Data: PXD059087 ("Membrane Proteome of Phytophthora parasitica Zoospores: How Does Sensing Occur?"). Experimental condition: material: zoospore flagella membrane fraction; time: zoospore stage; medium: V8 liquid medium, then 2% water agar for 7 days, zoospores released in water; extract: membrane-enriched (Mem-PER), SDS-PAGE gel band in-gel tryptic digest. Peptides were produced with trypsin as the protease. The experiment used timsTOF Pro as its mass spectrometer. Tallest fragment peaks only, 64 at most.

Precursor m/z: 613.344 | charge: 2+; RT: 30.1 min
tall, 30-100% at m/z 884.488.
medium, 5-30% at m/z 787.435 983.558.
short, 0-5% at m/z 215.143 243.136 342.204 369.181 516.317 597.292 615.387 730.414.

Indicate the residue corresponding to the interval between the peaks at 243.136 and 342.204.
A gap of 99.068 fits valine (V), residue mass 99.068.

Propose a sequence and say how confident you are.
ELVPGDVVEIR - secure, 99%

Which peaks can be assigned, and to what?
- 516.317: y4
- 615.387: y5
- 730.414: y6
- 787.435: y7
- 884.488: y8
- 983.558: y9
- 243.136: b2
- 342.204: b3
- 215.143: a2
- 369.181: int. VPGD
- 597.292: int. PGDVVE

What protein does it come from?
P-type Ca(2+) transporter (L917_13045, W2KRL9), residues 146 to 156 (shared; other genes: 3).

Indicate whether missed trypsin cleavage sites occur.
No site was missed.

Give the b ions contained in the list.
b2 and b3.

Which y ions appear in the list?
y4, y5, y6, y7, y8 and y9.